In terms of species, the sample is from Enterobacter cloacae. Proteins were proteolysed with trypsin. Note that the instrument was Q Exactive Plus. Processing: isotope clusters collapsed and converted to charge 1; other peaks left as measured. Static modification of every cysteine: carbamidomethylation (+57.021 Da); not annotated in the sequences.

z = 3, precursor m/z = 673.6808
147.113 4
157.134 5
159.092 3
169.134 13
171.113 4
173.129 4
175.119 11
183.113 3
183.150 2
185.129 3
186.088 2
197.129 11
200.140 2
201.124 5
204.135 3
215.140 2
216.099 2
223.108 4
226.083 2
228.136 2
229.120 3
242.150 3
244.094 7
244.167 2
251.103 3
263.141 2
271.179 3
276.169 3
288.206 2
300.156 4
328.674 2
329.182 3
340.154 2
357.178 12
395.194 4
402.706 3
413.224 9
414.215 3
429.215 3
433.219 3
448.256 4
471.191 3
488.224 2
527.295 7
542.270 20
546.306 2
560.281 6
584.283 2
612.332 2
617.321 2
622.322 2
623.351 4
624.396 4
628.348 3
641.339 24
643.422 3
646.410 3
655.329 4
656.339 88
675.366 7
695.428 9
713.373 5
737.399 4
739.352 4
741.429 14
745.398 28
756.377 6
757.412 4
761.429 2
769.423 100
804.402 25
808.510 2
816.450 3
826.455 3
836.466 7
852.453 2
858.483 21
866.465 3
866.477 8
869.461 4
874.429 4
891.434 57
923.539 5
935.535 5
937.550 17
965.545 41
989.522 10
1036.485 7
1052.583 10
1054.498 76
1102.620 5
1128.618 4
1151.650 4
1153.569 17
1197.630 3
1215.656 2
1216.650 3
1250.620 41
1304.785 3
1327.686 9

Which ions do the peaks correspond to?
- 769.423: b7
- 656.339: b6
- 1054.498: y8
- 891.434: y7
- 965.545: b9
- 1250.620: y10
- 804.402: y6
- 641.339: y5
- 542.270: y4
- 1153.569: y9
- 937.550: a9
- 741.429: a7
- 169.134: PV-CO internal
- 175.119: y1
- 197.129: PV internal
- 413.224: y3
- 866.477: b8
- 1036.485: y8-H2O
- 527.295: b5
- 201.124: VE-CO internal
- 157.134: AI-CO internal
- 1128.618: b10
- 223.108: YS-CO internal
- 402.706: y6++
- 628.348: a6
- 1197.630: b11-H2O
- 185.129: AI internal
- 414.215: b4
- 251.103: YS internal
- 276.169: y2
- 229.120: VE internal
- 263.141: VY internal
- 328.674: b6++

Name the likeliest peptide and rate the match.
RGEAIELPVYSYVEHTR (firm, 99%)

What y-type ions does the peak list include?
y1, y2, y3, y4, y5, y6, y7, y8, y9 and y10.

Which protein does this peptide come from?
Uridine kinase (udk, A0A7H8UFD0), residues 86 to 102.

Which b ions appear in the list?
b4, b5, b6, b7, b8, b9 and b10.

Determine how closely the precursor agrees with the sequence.
From the calculated m/z, 673.6813, an error of -0.8 ppm follows.